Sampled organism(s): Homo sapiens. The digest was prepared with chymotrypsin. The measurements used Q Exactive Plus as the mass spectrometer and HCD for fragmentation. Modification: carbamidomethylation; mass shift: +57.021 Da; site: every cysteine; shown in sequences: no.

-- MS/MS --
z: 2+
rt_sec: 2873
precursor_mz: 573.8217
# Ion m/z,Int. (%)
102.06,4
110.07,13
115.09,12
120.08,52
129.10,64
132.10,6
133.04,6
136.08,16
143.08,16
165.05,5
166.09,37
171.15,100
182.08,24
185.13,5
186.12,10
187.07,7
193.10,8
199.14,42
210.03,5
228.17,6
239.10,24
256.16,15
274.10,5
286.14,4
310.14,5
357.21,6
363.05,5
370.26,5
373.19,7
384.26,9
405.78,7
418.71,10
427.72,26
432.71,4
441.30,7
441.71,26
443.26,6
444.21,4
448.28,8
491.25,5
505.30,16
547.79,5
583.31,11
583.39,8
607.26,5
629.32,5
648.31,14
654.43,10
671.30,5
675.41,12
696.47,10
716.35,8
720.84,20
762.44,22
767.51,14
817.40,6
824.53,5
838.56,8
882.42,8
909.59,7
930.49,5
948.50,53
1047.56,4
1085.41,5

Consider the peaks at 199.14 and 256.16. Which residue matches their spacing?
The gap amounts to 57.02; the matching residue is glycine (G) at residue mass 57.02.

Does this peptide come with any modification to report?
Modifications to report: none.

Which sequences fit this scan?
VVGESGLGKSTL, 99%

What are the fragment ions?
immonium E 102.06
y_1 132.10
a_2 171.15
b_2 199.14
a_3 228.17
b_3 256.16
internal-GES 274.10
internal-VGE 286.14
y_4 448.28
y_5 505.30
y_7 675.41
y_8 762.44
y_10-H2O 930.49
y_10 948.50
y_11 1047.56

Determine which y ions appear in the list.
y1, y4, y5, y7, y8, y10 and y11.